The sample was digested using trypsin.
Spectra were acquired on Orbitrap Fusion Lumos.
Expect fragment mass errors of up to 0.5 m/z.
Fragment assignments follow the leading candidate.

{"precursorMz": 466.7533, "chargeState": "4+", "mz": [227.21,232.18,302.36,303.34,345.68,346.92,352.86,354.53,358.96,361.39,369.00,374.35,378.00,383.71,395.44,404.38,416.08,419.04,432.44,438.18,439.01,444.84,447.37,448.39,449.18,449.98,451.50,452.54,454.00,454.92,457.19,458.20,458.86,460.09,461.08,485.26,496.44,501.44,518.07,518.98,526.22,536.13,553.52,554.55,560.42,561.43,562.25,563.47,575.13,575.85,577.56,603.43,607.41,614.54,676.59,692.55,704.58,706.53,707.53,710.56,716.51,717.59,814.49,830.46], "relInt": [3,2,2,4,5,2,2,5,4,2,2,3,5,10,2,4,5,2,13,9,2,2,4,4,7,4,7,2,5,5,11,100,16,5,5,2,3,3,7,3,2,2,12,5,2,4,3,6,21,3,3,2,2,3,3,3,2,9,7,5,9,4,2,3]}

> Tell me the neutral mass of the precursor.
Multiplying (m/z − 1.00728) by 4 gives a neutral mass of 1862.984 Da.

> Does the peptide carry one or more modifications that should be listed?
No, nothing to report.

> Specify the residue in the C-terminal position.
Lysine, K.

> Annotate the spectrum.
553.52 is y5 | 716.51 is y6 +Y | 830.46 is y7 +N | 561.43 is b5 | 575.13 is b10(2+) | 383.71 is b10(3+) | 438.18 is b11(3+) +Y | 457.19 is b12(3+) +G | 554.55 is y5 iso1 | 717.59 is y6 iso1

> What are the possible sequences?
RGHPIFVNLNYGTTFK
Confidence: 0.99

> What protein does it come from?
Histidine decarboxylase (SELMODRAFT_402512, D8QQW6), residues 306 to 321; the same sequence is also encoded elsewhere (other genes: 4).

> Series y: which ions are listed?
y5, y6 and y7.